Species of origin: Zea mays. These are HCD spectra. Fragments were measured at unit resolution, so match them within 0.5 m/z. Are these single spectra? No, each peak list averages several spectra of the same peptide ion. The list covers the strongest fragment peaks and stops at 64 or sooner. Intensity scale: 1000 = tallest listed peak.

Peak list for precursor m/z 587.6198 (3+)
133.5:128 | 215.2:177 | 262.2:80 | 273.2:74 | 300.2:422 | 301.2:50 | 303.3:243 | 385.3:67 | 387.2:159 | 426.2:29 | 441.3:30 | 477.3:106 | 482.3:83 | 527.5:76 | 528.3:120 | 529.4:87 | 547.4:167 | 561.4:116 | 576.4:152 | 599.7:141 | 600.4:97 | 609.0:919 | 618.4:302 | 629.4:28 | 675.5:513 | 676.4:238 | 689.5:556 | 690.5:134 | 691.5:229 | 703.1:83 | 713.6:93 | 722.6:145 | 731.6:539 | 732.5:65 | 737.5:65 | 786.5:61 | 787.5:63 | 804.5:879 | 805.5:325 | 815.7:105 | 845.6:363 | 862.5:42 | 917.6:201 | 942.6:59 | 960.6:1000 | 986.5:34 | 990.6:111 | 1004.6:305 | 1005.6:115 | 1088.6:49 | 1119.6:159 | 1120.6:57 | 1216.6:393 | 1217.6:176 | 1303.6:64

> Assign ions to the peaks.
303.3	y2
547.4	y4
618.4	y5
689.5	y6
804.5	y7
917.6	y8
1004.6	y9
1119.6	y10
1216.6	y11
609.0	y11++
1303.6	y12
703.1	y13++
731.6	y14++
300.2	b2
273.2	b5++
786.5	y7-H2O
787.5	y7-NH3
986.5	y9-H2O
722.6	y14-H2O++
815.7	y15-H2O++
441.3	b4-NH3
527.5	b5-H2O
690.5	y6 isotope
805.5	y7 isotope
1005.6	y9 isotope
1120.6	y10 isotope
1217.6	y11 isotope

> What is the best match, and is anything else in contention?
IWGTSPDSIDAAEDRK
Conf.: 99%

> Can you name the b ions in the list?
b2 and b5.